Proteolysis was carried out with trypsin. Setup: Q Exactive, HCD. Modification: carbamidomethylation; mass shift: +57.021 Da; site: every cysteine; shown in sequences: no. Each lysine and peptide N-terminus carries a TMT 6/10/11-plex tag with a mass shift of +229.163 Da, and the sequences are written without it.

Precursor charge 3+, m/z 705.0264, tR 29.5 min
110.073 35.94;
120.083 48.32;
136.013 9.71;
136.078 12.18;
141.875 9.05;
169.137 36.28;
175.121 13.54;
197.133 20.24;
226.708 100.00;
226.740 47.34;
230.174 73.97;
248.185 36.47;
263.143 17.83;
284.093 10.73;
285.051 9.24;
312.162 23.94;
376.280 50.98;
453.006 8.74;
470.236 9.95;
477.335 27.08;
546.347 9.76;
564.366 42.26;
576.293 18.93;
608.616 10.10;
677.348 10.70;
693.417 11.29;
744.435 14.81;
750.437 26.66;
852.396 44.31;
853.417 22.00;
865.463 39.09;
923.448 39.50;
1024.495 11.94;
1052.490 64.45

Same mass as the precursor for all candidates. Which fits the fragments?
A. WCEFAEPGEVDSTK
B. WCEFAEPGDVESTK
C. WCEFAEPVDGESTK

C fits best.

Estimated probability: 99%
Matched peaks: 376.28 y1+; 477.34 y2+; 564.37 y3+; 693.42 y4+; 750.44 y5+; 865.46 y6+; 576.29 b2+; 852.40 b4+; 923.45 b5+; 1052.49 b6+; 546.35 y3-H2O+; 677.35 a3+; 1024.50 a6+; 169.14 internal-PV-CO; 197.13 internal-PV; 312.16 internal-PVD; 120.08 Imm-F; 230.17 tag ion